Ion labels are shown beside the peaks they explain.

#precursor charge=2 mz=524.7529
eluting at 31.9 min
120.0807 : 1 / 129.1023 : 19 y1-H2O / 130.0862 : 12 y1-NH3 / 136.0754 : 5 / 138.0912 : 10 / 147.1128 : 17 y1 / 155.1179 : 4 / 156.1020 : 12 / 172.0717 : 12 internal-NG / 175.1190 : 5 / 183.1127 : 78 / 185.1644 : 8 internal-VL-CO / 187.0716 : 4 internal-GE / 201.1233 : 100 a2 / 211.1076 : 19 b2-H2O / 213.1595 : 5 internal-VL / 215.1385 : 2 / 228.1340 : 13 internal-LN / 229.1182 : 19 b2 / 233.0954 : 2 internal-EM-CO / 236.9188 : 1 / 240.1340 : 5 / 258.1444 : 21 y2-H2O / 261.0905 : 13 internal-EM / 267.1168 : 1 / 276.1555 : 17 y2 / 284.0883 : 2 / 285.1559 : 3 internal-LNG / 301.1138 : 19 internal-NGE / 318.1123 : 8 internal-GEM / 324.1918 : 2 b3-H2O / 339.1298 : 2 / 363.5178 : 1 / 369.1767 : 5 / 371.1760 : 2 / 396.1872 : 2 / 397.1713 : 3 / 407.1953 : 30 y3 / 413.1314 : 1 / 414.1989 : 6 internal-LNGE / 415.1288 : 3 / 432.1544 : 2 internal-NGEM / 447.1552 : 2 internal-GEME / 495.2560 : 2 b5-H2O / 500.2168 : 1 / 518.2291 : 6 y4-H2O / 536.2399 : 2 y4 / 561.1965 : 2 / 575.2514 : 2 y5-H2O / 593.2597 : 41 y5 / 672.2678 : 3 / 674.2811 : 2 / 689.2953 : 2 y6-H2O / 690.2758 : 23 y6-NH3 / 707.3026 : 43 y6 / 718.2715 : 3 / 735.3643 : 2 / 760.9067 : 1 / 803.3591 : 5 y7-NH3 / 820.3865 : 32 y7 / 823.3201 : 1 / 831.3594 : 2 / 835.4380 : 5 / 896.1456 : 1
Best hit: EVLNGEMEK
Certainty: 99%
Mods: none | Monoisotopic mass: 1047.4907 Da | Error: +0.6 ppm | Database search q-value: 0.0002 | Protein: Ataxin-1 (Atxn1, P54254) | Residues: 298-306 | Protein's organism: Mus musculus

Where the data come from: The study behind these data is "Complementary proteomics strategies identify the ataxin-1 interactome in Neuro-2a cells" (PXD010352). Species sampled: Mus musculus. Conditions of this sample: strain: Neuro-2a; material: cell lysate pulldown; genotype: GFP-ataxin-1[85Q] expression; treatment: arsenite; dose: 300 uM; time: 1 h arsenite after 24 h transfection; extract: GFP-trap pulldown. Protein digestion was performed with trypsin. Instrument for these spectra: Q Exactive.